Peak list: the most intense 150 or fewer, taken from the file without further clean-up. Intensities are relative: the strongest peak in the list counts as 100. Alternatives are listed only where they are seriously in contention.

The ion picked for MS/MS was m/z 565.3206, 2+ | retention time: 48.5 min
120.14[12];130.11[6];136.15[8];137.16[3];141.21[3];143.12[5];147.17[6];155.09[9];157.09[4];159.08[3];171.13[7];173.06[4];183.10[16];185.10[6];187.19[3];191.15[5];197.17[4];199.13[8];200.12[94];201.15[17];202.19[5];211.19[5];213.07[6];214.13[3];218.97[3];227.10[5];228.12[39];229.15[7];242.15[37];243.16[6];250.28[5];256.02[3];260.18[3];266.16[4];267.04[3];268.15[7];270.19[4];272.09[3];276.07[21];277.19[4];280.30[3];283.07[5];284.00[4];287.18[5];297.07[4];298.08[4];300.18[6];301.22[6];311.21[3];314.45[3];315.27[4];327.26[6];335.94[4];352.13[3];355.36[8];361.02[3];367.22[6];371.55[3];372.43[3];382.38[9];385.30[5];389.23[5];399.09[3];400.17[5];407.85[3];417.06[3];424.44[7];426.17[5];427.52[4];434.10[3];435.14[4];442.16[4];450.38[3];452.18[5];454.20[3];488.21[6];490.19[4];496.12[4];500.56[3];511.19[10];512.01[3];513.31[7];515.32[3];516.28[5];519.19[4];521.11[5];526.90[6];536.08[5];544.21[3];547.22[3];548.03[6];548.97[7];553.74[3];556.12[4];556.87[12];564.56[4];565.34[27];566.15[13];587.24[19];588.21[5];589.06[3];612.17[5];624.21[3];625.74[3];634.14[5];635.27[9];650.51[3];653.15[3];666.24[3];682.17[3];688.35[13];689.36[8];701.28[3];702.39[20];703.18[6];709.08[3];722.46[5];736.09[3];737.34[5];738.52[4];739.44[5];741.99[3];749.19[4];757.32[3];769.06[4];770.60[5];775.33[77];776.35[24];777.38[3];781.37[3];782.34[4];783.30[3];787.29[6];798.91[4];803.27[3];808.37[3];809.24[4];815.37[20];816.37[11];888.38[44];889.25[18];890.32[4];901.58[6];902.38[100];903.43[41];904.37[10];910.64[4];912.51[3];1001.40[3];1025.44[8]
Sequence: NLSLDYGVLK[+8.0142]
Certainty: confident
Chemical formula: C45[13C]6H84N10[15N]2O16
Theoretical neutral mass: 1128.6270 Da
Precursor mass error: -0.3 ppm
Share of listed intensity explained: 31%
Cleavages seen: 7 of 9
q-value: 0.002
Peak assignments: y8 = 902.38; a2 = 200.12; y8 M+1 = 903.43; b2 = 228.12; y6 = 702.39; y7 = 815.37; y5 = 587.24; b6-H2O = 688.35; y7 M+1 = 816.37; y1 = 155.09; y2 = 268.15; y3 = 367.22; y5 M+1 = 588.21; b3-NH3 = 298.08; b3-H2O = 297.07

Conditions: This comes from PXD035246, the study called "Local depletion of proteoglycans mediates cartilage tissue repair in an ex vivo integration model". The sample was obtained from Sus scrofa domesticus. Recorded for this sample: material: articular cartilage explant; medium: SILAC DMEM with 10% dialyzed FBS, heavy arginine and lysine. The enzyme used for digestion was trypsin. Fragmentation was carried out by HCD, with Orbitrap Fusion Lumos as the instrument. Fragment tolerance: 0.5 m/z.